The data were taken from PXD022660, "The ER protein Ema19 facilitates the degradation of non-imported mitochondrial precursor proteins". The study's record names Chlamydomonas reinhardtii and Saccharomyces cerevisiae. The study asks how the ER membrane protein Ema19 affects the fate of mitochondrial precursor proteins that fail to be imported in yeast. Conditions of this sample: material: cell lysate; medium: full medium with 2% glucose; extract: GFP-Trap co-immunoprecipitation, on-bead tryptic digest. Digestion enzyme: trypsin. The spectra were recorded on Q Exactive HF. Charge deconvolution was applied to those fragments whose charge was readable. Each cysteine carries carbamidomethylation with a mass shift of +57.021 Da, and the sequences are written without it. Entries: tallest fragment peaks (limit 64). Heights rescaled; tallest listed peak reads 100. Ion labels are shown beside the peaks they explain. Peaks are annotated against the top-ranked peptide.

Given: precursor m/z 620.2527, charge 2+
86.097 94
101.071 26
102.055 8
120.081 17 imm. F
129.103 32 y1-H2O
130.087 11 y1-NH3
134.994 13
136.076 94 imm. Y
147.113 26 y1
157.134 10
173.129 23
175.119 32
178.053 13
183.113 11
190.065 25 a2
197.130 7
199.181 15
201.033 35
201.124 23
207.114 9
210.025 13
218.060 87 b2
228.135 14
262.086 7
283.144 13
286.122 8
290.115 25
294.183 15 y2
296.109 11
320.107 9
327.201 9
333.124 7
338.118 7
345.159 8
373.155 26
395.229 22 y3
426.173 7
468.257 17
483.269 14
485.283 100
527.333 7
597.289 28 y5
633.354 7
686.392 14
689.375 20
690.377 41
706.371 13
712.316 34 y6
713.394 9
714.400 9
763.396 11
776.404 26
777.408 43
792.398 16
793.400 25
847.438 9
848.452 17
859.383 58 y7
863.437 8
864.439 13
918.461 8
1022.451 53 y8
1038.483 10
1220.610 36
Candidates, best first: {"GCYFDSDTFK": 0.99}
Calculated monoisotopic mass: 1238.4914 Da
Intensity explained: 34%
Cleavages seen: 7 of 9
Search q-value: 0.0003
Order taken from the database: G1-C2, S6-D7